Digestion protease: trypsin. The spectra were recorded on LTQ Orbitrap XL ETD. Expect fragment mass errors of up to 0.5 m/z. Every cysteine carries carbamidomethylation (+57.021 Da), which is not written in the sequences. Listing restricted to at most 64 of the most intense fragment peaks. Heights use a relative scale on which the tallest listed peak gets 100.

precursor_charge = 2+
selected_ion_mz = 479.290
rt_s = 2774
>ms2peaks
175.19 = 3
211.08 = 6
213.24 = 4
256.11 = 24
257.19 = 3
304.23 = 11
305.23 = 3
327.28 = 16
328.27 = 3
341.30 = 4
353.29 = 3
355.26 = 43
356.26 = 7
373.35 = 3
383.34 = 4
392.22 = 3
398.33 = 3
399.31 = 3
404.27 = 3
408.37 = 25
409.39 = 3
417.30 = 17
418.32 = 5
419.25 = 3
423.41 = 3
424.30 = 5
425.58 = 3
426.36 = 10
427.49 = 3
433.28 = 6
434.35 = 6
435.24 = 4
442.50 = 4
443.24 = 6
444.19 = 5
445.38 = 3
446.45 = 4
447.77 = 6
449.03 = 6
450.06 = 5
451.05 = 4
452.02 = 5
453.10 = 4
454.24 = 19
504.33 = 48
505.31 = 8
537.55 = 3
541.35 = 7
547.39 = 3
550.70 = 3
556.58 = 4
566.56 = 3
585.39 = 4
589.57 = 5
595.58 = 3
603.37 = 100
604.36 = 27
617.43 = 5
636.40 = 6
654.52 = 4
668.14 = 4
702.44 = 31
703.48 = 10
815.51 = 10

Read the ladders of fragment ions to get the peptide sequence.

The neutral mass of the precursor (m/z 479.290, 2+) is 956.565 Da.

y series, C-terminal residue first, counted from water plus a proton (19.018):
y1 175.19: +156.17 = R
y2 304.23: +129.04 = E
y3 417.30: +113.07 = L/I
y4 504.33: +87.03 = S
y5 603.37: +99.04 = V
y6 702.44: +99.07 = V
y7 815.51: +113.07 = L/I
From the last y ion up to MH+: 142.06 = tentatively A + A

From a start of one proton (1.007), the b ions read from the N-terminal end:
b 256.11: +255.10 = a gap that may be R + V (this step gives no order)
b 355.26: +99.15 = V
b 454.24: +98.98 = V
b 541.35: +87.11 = S
b 654.52: +113.17 = L/I
Subtract the last b ion from the whole peptide (MH+, less water): 285.04 = a gap that may be E + R, or V + W (this step gives no order)

Reading, N- to C-terminus: [142.06 Da]LVVSLER (unresolved stretches are given as masses). Read L as L or I.

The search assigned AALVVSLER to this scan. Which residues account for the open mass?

142.06 = AA (calculated 142.074)
The peptide's calculated mass is 956.565 Da.

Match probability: 99%
Labelled peaks: 175.19: y1, 256.11: b3, 304.23: y2, 327.28: a4, 355.26: b4, 356.26: b4 M+1, 408.37: y7(2+), 417.30: y3, 418.32: y3 M+1, 426.36: a5, 454.24: b5, 504.33: y4, 505.31: y4 M+1, 541.35: b6, 585.39: y5-H2O, 603.37: y5, 604.36: y5 M+1, 636.40: b7-H2O, 654.52: b7, 702.44: y6, 703.48: y6 M+1, 815.51: y7